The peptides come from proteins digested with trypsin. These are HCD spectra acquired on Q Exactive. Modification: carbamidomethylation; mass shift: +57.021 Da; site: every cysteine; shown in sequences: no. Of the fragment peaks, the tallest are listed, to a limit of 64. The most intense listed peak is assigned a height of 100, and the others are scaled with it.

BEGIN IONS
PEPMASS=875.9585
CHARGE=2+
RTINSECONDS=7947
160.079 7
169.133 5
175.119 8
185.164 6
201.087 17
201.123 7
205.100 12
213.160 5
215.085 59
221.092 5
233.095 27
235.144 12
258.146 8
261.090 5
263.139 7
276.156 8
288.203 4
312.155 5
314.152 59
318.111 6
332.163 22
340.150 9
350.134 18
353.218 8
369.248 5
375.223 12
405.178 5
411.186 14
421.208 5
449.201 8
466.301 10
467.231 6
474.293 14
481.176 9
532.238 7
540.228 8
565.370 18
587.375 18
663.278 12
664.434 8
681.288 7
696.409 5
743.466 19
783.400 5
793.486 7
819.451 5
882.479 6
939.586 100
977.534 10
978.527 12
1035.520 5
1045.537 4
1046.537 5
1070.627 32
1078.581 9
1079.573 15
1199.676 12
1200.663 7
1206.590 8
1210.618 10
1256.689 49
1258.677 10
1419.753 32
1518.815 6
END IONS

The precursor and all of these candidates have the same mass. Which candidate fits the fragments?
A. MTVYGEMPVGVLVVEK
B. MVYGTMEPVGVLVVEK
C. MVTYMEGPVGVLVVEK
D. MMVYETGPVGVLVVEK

Choose A, MTVYGEMPVGVLVVEK.

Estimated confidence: very strong
Annotated peaks: 276.156 -> y2 | 375.223 -> y3 | 474.293 -> y4 | 587.375 -> y5 | 743.466 -> y7 | 939.586 -> y9 | 1070.627 -> y10 | 1199.676 -> y11 | 1256.689 -> y12 | 1419.753 -> y13 | 1518.815 -> y14 | 233.095 -> b2 | 332.163 -> b3 | 681.288 -> b6 | 258.146 -> y2-H2O | 215.085 -> b2-H2O | 314.152 -> b3-H2O | 663.278 -> b6-H2O | 205.100 -> a2 | 185.164 -> internal-VL-CO | 201.123 -> internal-TV | 213.160 -> internal-VL | 221.092 -> internal-YG | 235.144 -> internal-VY-CO | 261.090 -> internal-EM | 263.139 -> internal-VY | 318.111 -> internal-GEM | 350.134 -> internal-YGE | 353.218 -> internal-PVGV | 369.248 -> internal-VGVL | 421.208 -> internal-TVYG | 449.201 -> internal-VYGE | 466.301 -> internal-PVGVL | 481.176 -> internal-YGEM | 565.370 -> internal-PVGVLV